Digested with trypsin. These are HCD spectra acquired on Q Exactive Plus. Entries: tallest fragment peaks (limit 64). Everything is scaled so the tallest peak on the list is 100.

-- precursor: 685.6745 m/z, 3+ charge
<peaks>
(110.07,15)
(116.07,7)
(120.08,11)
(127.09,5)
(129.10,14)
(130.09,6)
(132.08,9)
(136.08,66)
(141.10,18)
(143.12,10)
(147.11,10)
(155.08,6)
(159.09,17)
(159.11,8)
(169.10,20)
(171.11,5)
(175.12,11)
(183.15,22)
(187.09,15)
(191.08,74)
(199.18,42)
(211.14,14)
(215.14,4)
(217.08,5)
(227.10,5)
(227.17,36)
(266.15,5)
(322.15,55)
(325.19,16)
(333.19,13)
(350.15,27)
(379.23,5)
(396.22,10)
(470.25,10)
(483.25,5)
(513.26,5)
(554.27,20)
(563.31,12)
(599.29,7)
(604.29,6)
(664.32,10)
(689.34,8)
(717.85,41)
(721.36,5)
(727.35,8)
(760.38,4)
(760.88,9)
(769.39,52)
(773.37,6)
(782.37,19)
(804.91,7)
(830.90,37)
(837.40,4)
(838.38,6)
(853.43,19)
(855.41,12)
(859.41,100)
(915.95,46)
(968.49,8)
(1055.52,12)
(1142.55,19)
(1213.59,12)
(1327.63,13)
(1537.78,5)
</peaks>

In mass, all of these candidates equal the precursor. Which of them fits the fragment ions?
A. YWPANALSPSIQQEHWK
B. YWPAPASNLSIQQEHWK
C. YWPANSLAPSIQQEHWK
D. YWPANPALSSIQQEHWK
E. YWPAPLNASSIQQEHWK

Answer: E, YWPAPLNASSIQQEHWK. How many b and y ions match? 13 for A, 14 for B, 13 for C, 14 for D and 17 for E.

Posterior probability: 0.99
Assignments: 136.08 [Imm-Y], 322.15 [a2], 769.39 [y13^2], 350.15 [b2], 853.43 [y15^2], 1142.55 [y9], 159.09 [Imm-W], 325.19 [int. PLN], 110.07 [Imm-H], 129.10 [y1-H2O], 1327.63 [y11], 333.19 [y2], 1213.59 [y10], 1055.52 [y8], 855.41 [y6], 470.25 [y3], 396.22 [int. APLN], 147.11 [y1], 664.32 [y11^2], 760.88 [y13-NH3^2], 968.49 [y7], 727.35 [y5], 804.91 [y14^2], 599.29 [y4], 838.38 [y6-NH3], 130.09 [y1-NH3], 379.23 [int. PAPL], 483.25 [int. PLNAS], 266.15 [int. PAP], 1537.78 [y13], 760.38 [y13-H2O^2], 837.40 [y6-H2O]